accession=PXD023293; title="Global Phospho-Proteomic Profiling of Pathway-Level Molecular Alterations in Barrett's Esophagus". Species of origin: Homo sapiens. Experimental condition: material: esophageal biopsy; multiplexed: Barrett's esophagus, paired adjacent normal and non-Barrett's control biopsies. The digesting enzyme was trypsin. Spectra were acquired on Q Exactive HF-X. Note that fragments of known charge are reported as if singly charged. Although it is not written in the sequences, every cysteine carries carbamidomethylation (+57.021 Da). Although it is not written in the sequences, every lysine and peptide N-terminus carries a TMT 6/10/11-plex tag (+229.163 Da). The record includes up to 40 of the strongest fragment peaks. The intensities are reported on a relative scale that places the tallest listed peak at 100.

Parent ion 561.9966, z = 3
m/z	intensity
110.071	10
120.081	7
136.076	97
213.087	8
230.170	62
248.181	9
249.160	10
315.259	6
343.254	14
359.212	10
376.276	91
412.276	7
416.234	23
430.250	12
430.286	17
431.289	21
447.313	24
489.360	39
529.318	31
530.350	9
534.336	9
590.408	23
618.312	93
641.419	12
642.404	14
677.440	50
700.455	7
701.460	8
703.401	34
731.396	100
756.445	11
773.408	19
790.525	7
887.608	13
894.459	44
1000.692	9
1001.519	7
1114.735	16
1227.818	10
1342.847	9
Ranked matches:
#1 EAMGIYISTLK [99%]
Modified residues: only the fixed ones
Molecular formula: C71[13C]8H132N14[15N]2O21S
Matched intensity: 66%
Protein match: Activator of 90 kDa heat shock protein ATPase homolog 1 (AHSA1, O95433)
Residues: 146-156
Precursor neutral mass: 1682.968 Da
Residues whose order the peaks leave open: M3-G4
Fragment ions:
110.071	10	none
120.081	7	none
136.076	97	immonium Y
213.087	8	none
230.170	62	cleaved tag
248.181	9	none
249.160	10	none
315.259	6	none
343.254	14	none
359.212	10	b(1)
376.276	91	y(1)
412.276	7	none
416.234	23	none
430.250	12	b(2)
430.286	17	none
431.289	21	none
447.313	24	none
489.360	39	y(2)
529.318	31	none
530.350	9	none
534.336	9	none
590.408	23	y(3)
618.312	93	b(4)
641.419	12	none
642.404	14	none
677.440	50	y(4)
700.455	7	none
701.460	8	none
703.401	34	a(5)
731.396	100	b(5)
756.445	11	none
773.408	19	none
790.525	7	y(5)
887.608	13	none
894.459	44	b(6)
1000.692	9	none
1001.519	7	none
1114.735	16	none
1227.818	10	none
1342.847	9	none